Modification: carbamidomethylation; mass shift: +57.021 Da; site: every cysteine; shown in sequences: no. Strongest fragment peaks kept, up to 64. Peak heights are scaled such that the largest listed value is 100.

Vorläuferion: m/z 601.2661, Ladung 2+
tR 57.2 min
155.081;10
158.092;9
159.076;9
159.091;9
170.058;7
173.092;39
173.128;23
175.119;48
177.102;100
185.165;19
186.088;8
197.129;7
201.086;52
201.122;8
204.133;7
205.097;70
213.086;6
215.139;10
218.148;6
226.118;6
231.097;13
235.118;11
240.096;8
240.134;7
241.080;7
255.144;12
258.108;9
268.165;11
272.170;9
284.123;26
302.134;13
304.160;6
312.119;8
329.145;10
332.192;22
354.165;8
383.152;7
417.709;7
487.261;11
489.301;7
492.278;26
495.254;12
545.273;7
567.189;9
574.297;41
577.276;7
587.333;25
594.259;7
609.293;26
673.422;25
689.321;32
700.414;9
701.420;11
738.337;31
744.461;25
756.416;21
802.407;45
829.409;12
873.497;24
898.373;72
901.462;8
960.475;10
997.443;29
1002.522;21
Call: GFVCENYGQK (prob. 99%)
Modifications: only the fixed ones
Molecular formula: C52H76N14O17S
Theoretical neutral mass: 1200.5234 Da
Bond coverage: 6 of 9
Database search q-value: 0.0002
From protein: Homogentisate 1,2-dioxygenase (hmgA, Q5LVL4)
Protein positions: 212-221
Protein's organism: Ruegeria pomeroyi
Measured neutral mass: 1200.518 Da
Fragment matches:
177.102 → a2
205.097 → b2
304.160 → b3
332.192 → y3
495.254 → y4
567.189 → int CENY
609.293 → y5
738.337 → y6
898.373 → y7
997.443 → y8
Another precursor seems to contribute: AEQEAAITAVAK [z=2] - b2 201.086, y2 218.148, b3 329.145, y5 489.301, y7 673.422, y8 744.461, y9 873.497

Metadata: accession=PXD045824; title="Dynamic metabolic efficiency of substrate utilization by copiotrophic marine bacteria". Species in the dataset: Alteromonas macleodii and Ruegeria pomeroyi DSS-3. The sample: strain: DSS-3; material: cells; medium: acetate. The proteins underwent trypsin digestion. Spectra were acquired on Orbitrap Fusion.